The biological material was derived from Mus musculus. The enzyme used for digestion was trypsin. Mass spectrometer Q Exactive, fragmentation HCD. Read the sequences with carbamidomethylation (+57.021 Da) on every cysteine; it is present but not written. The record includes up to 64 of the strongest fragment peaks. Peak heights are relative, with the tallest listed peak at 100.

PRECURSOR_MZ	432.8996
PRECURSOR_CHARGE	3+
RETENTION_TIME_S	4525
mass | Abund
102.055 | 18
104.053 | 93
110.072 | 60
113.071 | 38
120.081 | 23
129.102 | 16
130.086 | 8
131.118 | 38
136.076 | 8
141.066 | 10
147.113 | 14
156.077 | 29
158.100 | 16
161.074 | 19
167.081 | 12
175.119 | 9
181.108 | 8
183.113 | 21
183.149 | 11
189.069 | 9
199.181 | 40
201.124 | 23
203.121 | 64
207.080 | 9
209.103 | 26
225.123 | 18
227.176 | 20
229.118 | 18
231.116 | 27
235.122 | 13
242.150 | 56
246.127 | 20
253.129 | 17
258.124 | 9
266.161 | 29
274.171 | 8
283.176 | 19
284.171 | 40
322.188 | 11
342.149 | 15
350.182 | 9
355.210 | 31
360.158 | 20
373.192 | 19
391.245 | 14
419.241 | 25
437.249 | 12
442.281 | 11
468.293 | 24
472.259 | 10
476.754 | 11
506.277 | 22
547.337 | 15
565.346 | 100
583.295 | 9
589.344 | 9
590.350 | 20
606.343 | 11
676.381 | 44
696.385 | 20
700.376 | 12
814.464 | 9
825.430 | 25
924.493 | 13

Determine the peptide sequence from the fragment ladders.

The precursor at m/z 432.8996 with charge 3+ has a neutral mass of 1295.677 Da.

The y ions, taken from the C-terminus, build up from water plus a proton (19.018):
y1 147.113: +128.095 = K
y2 284.171: +137.058 = H
y3 355.210: +71.039 = A
y4 468.293: +113.083 = L/I
y5 565.346: +97.053 = P
y6 696.385: +131.039 = M
y7 825.430: +129.045 = E
y8 924.493: +99.063 = V
What is left from the last y ion to MH+: 372.19 = residues not identified by this step

From the N-terminus, the b series, with one proton (1.007) as its origin:
b2 242.150: +241.143 = a gap (could be L/I + Q, in either order)
b3 373.192: +131.042 = M
b4 472.259: +99.067 = V

Result: {241.143}MVEMPLAHK, incomplete where a mass is shown. Read L as L or I.

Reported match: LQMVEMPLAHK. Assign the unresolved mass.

- LQ: calculated 241.143, observed 241.143
Whole peptide: calculated 1295.673 Da, measured 1295.677.

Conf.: almost certain
Peak assignments:
- y1, 147.11
- y2, 284.17
- y3, 355.21
- y4, 468.29
- y5, 565.35
- y5²⁺, 283.18
- y6, 696.39
- y7, 825.43
- y8, 924.49
- b2, 242.15
- b3, 373.19
- b4, 472.26
- y1-H2O, 129.10
- y1-NH3, 130.09
- y2-H2O, 266.16
- b2-NH3, 225.12
- b5-H2O, 583.30
- int. LAH, 322.19
- int. MVE-H2O, 342.15
- int. MVE, 360.16
- int. PLAH, 419.24
- immonium E, 102.06
- immonium M, 104.05
- immonium H, 110.07